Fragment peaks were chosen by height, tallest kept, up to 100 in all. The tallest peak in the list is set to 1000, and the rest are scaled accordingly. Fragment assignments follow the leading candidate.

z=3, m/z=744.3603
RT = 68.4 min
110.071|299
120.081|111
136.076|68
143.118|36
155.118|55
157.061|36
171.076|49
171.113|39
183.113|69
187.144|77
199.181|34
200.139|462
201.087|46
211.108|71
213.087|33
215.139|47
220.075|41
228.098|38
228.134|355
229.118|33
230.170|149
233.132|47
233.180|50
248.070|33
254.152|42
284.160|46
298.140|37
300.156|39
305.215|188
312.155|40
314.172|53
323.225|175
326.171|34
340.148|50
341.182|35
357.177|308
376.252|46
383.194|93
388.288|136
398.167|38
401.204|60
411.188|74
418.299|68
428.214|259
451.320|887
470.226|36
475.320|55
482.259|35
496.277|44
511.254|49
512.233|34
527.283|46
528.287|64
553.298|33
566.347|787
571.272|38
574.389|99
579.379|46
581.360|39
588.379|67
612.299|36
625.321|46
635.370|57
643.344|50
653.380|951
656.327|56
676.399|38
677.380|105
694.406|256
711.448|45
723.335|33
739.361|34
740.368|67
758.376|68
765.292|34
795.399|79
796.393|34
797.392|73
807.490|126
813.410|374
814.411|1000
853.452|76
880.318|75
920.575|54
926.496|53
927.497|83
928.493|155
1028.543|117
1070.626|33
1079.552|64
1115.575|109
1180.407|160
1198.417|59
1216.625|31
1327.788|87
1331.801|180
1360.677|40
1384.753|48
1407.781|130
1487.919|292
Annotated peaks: y1 (451.320) | y2 (566.347) | y3 (694.406) | y4 (807.490) | y5 (920.575) | b7 (765.292) | b8 (880.318) | b11 (1198.417) | y3-H2O (676.399) | y3-NH3 (677.380) | b3-CH4SO (254.152) | b5-CH4SO (470.226) | b11-H2O (1180.407) | a2 (233.132) | int. LQD (357.177) | whole tag (305.215)
Top hit: M[Oxidation]LGDTC[Carbamidomethyl]ADC[Carbamidomethyl]GTILLQDK[TMTpro] - firm
Molecular formula: C85[13C]7H156N22[15N]2O33S3; Mass error: -0.6 ppm; Cleavages seen: 8 of 16; Neutral mass: 2230.059 Da

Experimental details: The sample was taken from Rattus norvegicus. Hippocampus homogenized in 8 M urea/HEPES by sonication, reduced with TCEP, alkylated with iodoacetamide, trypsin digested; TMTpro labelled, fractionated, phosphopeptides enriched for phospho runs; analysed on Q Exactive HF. Experimental condition: material: hippocampus; time: young adult (8 weeks old at start); tmt mix: ethanol gavage and water gavage rats; fraction: 13. Digestion enzyme: trypsin. Instrument = Q Exactive HF.